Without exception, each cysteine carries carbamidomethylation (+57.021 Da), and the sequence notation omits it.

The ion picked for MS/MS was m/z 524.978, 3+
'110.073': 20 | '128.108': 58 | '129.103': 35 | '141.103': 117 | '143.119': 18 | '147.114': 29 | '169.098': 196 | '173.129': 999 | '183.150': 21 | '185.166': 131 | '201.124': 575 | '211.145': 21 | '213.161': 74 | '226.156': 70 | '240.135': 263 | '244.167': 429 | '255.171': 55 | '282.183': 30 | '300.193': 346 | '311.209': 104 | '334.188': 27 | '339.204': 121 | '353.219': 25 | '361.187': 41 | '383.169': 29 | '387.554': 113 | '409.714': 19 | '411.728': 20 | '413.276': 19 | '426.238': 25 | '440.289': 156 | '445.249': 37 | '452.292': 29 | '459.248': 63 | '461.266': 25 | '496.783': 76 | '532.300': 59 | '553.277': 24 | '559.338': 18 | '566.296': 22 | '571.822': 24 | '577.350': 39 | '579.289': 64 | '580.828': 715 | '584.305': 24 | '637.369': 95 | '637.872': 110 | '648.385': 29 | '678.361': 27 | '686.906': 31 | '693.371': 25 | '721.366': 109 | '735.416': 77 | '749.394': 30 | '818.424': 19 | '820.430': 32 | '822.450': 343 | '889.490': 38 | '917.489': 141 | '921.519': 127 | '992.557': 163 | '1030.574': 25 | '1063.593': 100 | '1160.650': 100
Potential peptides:
1. SIVLPAAVSSAHPVPK, 0.99
Modifications: none
Formula: C72H121N19O20
Explained intensity: 84%
Bonds covered: 13 of 15
Neutral mass: 1571.912 Da
Stretches of unproven order: S1-I2, P13-V14
Marked peaks: y1 = 147.11 | y2 = 244.17 | y4 = 440.29 | y5 = 577.35 | y6 = 648.39 | y7 = 735.42 | y8 = 822.45 | y8++ = 411.73 | y9 = 921.52 | y9++ = 461.27 | y10 = 992.56 | y10++ = 496.78 | y11 = 1063.59 | y11++ = 532.30 | y12 = 1160.65 | y12++ = 580.83 | y13++ = 637.37 | y14++ = 686.91 | b2 = 201.12 | b3 = 300.19 | b4 = 413.28 | y1-H2O = 129.10 | y2-H2O = 226.16 | y12-H2O++ = 571.82 | b3-H2O = 282.18 | a2 = 173.13 | PA-CO internal = 141.10 | PA internal = 169.10 | LP-CO internal = 183.15 | IV-CO internal = 185.17 | LP internal = 211.15 | IV internal = 213.16 | PAA internal = 240.14 | HPV internal = 334.19 | PAAV internal = 339.20 | LPAA internal = 353.22 | SSAH internal = 383.17 | PAAVS internal = 426.24 | Imm-H = 110.07 | y13++ M+1 = 637.87

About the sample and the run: Sample origin: Homo sapiens. Which fragmentation method? HCD.